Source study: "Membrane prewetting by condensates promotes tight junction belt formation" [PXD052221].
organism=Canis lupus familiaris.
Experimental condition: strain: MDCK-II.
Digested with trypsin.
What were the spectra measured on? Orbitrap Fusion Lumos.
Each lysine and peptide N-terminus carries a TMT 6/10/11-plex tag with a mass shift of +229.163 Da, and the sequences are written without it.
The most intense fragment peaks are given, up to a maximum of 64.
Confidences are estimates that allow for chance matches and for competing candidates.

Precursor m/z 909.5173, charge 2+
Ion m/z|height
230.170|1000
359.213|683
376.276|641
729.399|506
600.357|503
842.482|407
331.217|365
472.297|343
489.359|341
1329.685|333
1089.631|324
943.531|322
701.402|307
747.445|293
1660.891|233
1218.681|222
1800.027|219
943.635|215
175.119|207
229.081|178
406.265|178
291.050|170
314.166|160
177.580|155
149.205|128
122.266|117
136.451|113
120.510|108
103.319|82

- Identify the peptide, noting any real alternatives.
  #1 ELQELTQEEIK [99%]

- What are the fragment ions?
  y1 376.276, y2 489.359, y4 747.445, y7 1089.631, y8 1218.681, b1 359.213, b2 472.297, b3 600.357, b4 729.399, b5 842.482, b6 943.531, b9 1329.685, a1 331.217, a4 701.402, whole tag 230.170

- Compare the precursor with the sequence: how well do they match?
  The calculated m/z is 909.5167, so the error is +0.7 ppm.

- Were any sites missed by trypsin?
  Zero missed sites.

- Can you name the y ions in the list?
  y1, y2, y4, y7 and y8.

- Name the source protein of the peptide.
  Structural maintenance of chromosomes protein (SMC4, A0A8C0TEW8), residues 597 to 607.